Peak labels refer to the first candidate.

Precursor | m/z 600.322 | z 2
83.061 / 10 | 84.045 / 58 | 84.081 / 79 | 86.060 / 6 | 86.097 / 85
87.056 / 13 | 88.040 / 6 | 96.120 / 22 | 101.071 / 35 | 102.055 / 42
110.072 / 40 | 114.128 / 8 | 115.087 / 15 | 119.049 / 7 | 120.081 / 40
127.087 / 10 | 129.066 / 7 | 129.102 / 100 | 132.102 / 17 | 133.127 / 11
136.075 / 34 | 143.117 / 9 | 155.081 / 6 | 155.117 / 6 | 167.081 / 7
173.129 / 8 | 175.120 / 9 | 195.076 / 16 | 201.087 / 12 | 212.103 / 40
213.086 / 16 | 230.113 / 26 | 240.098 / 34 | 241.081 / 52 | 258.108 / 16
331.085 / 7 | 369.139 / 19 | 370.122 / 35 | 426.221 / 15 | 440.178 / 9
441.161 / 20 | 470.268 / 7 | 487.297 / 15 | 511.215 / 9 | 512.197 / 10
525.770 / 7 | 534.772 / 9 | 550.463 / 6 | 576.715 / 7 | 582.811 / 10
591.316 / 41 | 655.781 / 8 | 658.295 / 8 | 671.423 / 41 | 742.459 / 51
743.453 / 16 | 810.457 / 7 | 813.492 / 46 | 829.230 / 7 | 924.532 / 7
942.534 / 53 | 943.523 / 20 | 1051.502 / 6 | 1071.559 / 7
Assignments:
132.102	y1
487.297	y4
671.423	y6
742.459	y7
813.492	y8
942.534	y9
258.108	b2
534.772	b10^2+
470.268	y4-NH3
924.532	y9-H2O
240.098	b2-H2O
241.081	b2-NH3
369.139	b3-H2O
370.122	b3-NH3
440.178	b4-H2O
441.161	b4-NH3
511.215	b5-H2O
512.197	b5-NH3
426.221	b8-H2O^2+
525.770	b10-H2O^2+
101.071	a1
230.113	a2
591.316	parent-H2O^2+
201.087	EA internal
84.045	imm E-H2O
86.097	imm L/I
102.055	imm E
Candidate sequences:
1) QEEAAALRQAL: 99%
PTMs: none
Formula: C50H86N16O18
Share of listed intensity explained: 55%
Cleavages seen: 6 of 10
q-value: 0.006
Taxon: Homo sapiens
Neutral mass: 1198.629 Da
Residues the ladder does not order: Q1-E2, A6-L7, R8-A10

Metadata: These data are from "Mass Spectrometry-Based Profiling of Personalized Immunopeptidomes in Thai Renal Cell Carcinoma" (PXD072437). Species sampled: Homo sapiens. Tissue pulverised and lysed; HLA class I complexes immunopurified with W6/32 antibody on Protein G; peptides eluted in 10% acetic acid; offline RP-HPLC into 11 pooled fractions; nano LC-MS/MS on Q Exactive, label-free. Conditions of this sample: material: kidney tumour tissue; clinical group: renal cell carcinoma; extract: HLA class I immunopeptides (W6/32 immunoprecipitation); fraction: 2. No digest: the peptides were measured without adding a protease. Measured on Q Exactive HF.